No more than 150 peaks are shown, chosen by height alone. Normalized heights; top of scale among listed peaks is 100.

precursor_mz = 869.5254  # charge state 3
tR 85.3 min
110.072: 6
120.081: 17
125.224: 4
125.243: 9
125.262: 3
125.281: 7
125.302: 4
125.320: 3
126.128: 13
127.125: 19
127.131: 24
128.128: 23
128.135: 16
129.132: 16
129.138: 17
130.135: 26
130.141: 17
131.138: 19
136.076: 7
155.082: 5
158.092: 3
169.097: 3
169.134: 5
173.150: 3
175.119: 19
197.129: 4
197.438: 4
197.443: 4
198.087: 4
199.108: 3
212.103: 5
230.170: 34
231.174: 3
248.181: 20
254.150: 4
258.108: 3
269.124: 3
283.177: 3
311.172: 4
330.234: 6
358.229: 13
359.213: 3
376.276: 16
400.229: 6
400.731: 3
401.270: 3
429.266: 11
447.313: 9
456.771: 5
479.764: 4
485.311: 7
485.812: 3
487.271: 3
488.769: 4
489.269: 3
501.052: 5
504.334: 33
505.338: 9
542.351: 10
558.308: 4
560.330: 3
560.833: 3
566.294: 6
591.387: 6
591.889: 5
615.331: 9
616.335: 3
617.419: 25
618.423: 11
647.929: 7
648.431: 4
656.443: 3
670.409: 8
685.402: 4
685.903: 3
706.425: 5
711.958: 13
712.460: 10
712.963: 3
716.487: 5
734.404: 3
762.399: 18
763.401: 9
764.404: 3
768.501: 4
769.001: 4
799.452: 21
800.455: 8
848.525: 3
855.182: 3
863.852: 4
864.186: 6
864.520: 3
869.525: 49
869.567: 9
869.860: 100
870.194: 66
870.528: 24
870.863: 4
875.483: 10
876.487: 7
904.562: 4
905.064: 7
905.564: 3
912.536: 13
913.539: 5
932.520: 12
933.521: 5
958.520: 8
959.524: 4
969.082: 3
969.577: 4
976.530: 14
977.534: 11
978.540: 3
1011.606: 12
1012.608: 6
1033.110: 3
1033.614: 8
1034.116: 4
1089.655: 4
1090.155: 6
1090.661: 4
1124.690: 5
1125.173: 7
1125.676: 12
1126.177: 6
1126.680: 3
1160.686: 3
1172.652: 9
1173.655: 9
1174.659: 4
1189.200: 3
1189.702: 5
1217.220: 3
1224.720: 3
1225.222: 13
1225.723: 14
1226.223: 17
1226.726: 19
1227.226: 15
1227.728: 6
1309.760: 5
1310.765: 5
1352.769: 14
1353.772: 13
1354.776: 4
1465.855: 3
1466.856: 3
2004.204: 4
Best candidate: (+229.16)-QALQEIVILPALRPELFTGLR
Assignment confidence: secure, 99%
Theoretical neutral mass: 2605.5522 Da
Error: +0.8 ppm
Share of listed intensity explained: 56%
Bond coverage: 12 of 20
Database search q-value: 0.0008
Measured neutral mass: 2605.554 Da
Fragment annotation:
F immonium	120.081
reporter	126.128
reporter	127.125
reporter	127.131
reporter	128.128
reporter	128.135
reporter	129.132
reporter	129.138
reporter	130.135
reporter	130.141
reporter	131.138
y1-NH3	158.092
y1	175.119
cleaved tag	230.170
cleaved tag 13C	231.174
a1	330.234
b1	358.229
a2	401.270
b2	429.266
b3	542.351
b4	670.409
y12++	685.402
y12++ 13C	685.903
y6	706.425
b5	799.452
b5 13C	800.455
p-NH3+++	863.852
p-NH3+++ 13C	864.186
p-NH3+++ 13C2	864.520
p+++	869.525
p+++ 13C	869.860
p+++ 13C2	870.194
p+++ 13C3	870.528
y16++	904.562
y16++ 13C	905.064
y16++ 13C2	905.564
b6	912.536
b6 13C	913.539
y8	932.520
y8 13C	933.521
y17++	969.082
y17++ 13C	969.577
b7	1011.606
b7 13C	1012.608
y18++	1033.110
y19++	1089.655
y19++ 13C	1090.155
y19++ 13C2	1090.661
b8	1124.690
y20++	1125.173
y20++ 13C	1125.676
y20++ 13C2	1126.177
y20++ 13C3	1126.680
y12-NH3	1352.769
y12-NH3 13C	1353.772
y12-NH3 13C2	1354.776
y13-NH3	1465.855
y13-NH3 13C	1466.856

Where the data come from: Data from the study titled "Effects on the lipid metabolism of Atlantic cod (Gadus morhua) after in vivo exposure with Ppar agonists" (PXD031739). Source organism: Gadus morhua. The sample: material: liver. Proteins were cut into peptides with trypsin. The instrument in this experiment was Q Exactive; ions were fragmented by HCD.